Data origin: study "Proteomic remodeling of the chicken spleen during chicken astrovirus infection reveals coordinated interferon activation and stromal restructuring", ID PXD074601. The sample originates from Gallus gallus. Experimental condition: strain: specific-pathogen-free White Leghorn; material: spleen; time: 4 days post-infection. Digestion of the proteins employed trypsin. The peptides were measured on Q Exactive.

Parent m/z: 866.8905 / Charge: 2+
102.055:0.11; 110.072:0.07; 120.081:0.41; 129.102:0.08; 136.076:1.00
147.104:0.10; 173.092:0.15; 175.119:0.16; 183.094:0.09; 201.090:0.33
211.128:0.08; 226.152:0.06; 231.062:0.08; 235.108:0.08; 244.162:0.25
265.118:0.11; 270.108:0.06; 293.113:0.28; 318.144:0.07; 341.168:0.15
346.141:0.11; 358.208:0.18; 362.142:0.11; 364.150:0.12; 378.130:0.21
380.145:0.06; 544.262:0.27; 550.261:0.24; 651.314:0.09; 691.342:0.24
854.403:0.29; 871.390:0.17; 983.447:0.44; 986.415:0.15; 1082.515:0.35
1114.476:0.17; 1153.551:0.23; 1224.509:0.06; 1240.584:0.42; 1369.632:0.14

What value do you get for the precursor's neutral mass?
The calculation (m/z − 1.00728) × 2 returns 1731.766 Da.

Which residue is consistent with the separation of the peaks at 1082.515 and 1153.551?
A difference of 71.036 is observed; it matches alanine (A), residue mass 71.037.

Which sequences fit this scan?
1) EAYESAVEYFGENPK [99%]

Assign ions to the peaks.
[(102.055, "a_1"), (120.081, "imm. F"), (129.102, "y_1-H2O"), (136.076, "imm. Y"), (173.092, "a_2"), (201.090, "b_2"), (235.108, "AY internal"), (244.162, "y_2"), (265.118, "YE-CO internal"), (293.113, "YE internal"), (346.141, "b_3-H2O"), (358.208, "y_3"), (364.150, "b_3"), (380.145, "YES internal"), (691.342, "y_6"), (854.403, "y_7"), (983.447, "y_8"), (1082.515, "y_9"), (1153.551, "y_10"), (1240.584, "y_11"), (1369.632, "y_12")]

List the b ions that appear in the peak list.
b2 and b3.

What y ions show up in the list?
y2, y3, y6, y7, y8, y9, y10, y11 and y12.

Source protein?
Formin like 1 (FMNL1, A0A8V0ZV84), residues 1060 to 1074 (not unique: other genes encoding it, 1).